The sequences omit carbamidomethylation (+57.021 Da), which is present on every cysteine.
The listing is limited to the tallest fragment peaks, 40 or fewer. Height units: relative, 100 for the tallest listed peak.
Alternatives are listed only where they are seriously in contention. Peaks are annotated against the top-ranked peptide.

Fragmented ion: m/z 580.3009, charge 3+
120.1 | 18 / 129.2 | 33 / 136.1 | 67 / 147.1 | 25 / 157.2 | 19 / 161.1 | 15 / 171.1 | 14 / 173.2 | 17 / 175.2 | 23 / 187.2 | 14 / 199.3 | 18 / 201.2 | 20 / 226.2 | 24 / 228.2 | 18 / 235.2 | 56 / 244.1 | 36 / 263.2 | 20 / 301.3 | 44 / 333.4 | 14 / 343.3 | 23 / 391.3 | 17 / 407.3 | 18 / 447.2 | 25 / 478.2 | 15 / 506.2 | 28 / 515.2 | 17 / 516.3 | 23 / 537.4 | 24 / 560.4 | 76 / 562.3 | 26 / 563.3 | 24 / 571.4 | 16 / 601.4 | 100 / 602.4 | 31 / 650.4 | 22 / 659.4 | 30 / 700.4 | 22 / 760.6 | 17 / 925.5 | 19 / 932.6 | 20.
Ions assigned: 147.1 [y(1) +K] | 447.2 [y(4) +NSV] | 560.4 [y(5) +L] | 659.4 [y(6) +V] | 760.6 [y(7) +T] | 932.6 [y(9) +GD] | 263.2 [b(2) +VY] | 407.3 [b(4) +SG] | 506.2 [b(5) +V] | 129.2 [y(1)-18] | 228.2 [y(2)-18] | 235.2 [a(2)] | 478.2 [a(5)] | 136.1 [immonium Y]
Best candidate: VYSGVVN(+0.98)SGDTVLNSVK
How sure: fairly high
Could also be: none found
Mods: deamidation on N7; Chemical formula: C75H123N19O28; Calculated monoisotopic mass: 1737.8785 Da; Precursor mass error: +1.4 ppm; Share of listed intensity explained: 41%; Bonds covered: 9 of 16; Precursor neutral mass: 1737.881 Da; Residues whose order the peaks leave open: V1-Y2, S3-G4, V6-S8, G9-D10, N14-V16

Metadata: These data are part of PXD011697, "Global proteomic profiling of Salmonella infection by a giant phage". The sample analysed here came from Salmonella phage SPN3US. The sample: material: cells; medium: M9CA medium with glucose. Proteolysis was carried out with trypsin. Which instrument? Orbitrap Fusion Lumos. Fragment m/z values are accurate only to about 0.5.